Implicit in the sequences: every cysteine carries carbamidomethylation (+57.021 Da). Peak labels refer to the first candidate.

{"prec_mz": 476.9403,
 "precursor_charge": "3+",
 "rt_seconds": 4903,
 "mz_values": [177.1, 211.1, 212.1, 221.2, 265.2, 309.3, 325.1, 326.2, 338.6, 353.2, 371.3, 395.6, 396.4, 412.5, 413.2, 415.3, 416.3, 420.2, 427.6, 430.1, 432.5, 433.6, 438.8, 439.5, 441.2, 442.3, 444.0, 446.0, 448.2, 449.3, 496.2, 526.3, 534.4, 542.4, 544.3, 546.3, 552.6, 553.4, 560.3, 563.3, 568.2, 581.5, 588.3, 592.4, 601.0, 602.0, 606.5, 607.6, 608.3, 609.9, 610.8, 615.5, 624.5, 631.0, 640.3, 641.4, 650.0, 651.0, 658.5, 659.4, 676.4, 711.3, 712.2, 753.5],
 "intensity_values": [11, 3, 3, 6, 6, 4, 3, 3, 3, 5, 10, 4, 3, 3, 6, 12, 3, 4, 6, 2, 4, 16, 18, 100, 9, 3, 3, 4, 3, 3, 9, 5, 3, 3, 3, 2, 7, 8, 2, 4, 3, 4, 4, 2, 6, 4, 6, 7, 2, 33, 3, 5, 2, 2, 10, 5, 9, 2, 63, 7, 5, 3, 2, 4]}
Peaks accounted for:
439.5  y12^3
658.5  y12^2
609.9  y11^2
433.6  y12-18^3 or y12-17^3
640.3  y6
496.2  y9^2
413.2  y4
676.4  b6
526.3  y5
641.4  y6 iso1
753.5  y7
325.1  b3
211.1  b2
Best hit: LPNLTHLNLSGNK(+8)
Probability: 0.99
PTMs: a heavy SILAC label on K13
Precursor mass error: +1.0 ppm
Backbone bonds with an ion: 8 of 12
Organism: Homo sapiens
Observed mass: 1427.799 Da
Order taken from the database: T5-H6, S10-K13

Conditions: Sample origin: Homo sapiens. Sample details: strain: RPE-1; material: cell lysate; extract: GFP nanotrap immunoprecipitation; silac channels: GFP (light), GFP-SNX3 (medium), GFP-SNX12 (heavy). Digested with trypsin. The measurements used LTQ Orbitrap Velos as the mass spectrometer and CID for fragmentation. MS2 resolution: low (0.5 m/z tolerance).